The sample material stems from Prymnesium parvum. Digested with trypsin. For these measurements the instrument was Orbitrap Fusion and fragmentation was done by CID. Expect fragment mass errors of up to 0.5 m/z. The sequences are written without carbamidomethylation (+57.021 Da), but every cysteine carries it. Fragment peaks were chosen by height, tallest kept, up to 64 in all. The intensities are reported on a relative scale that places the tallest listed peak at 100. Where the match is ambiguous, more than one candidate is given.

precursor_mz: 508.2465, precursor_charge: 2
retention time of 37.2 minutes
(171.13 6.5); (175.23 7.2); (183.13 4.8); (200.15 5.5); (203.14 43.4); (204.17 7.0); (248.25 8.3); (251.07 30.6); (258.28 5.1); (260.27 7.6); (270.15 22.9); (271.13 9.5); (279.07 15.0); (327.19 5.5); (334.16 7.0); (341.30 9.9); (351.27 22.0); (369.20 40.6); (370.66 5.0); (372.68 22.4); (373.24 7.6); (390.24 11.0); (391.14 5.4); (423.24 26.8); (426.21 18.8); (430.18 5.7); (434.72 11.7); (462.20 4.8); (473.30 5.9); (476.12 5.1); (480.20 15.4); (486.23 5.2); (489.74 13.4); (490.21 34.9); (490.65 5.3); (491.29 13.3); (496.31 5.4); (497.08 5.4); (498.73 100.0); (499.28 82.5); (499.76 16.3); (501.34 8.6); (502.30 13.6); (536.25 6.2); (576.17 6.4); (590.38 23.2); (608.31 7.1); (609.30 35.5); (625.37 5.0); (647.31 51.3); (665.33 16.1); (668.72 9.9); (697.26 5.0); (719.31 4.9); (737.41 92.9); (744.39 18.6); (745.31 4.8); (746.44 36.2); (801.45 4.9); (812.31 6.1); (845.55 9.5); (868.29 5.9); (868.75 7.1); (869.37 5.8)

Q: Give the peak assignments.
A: 204.17 [y2] | 351.27 [y3] | 480.20 [y4] | 609.30 [y5] | 737.41 [y6] | 369.20 [y6^2] | 434.72 [y7^2] | 279.07 [b2] | 536.25 [b4] | 665.33 [b5] | 812.31 [b6] | 869.37 [b7] | 334.16 [y3-17] | 462.20 [y4-18] | 719.31 [y6-18] | 390.24 [b3-17] | 647.31 [b5-18] | 251.07 [a2] | 499.28 [parent-18^2]

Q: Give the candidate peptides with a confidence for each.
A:
#1 FMKEEFGK - confident, 99%

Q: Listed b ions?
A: b2, b4, b5, b6 and b7.